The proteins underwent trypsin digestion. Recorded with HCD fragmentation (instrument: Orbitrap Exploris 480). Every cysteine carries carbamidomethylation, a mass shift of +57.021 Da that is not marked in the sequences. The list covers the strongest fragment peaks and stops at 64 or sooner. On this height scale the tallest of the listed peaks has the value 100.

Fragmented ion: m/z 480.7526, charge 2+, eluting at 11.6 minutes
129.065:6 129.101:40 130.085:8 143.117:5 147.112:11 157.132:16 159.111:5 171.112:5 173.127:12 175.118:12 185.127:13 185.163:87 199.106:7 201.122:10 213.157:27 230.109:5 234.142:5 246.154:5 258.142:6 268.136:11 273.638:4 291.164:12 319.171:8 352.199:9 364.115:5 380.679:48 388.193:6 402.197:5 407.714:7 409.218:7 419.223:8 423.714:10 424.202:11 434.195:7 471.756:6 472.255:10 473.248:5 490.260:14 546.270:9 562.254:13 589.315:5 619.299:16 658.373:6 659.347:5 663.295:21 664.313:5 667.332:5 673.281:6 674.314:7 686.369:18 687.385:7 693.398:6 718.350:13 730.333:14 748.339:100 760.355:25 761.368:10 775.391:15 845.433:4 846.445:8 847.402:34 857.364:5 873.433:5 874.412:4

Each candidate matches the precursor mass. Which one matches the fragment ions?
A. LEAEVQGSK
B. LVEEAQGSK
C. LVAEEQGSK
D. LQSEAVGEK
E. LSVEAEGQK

B

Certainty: very strong, 99%
Peak assignments: 129.10 -> y1-18 | 130.09 -> y1-17 | 147.11 -> y1 | 185.16 -> a2 | 213.16 -> b2 | 234.14 -> y2 | 291.16 -> y3 | 402.20 -> y4-17 | 419.22 -> y4 | 424.20 -> y8^2+ | 472.26 -> y5-18 | 490.26 -> y5 | 619.30 -> y6 | 730.33 -> y7-18 | 748.34 -> y7 | 847.40 -> y8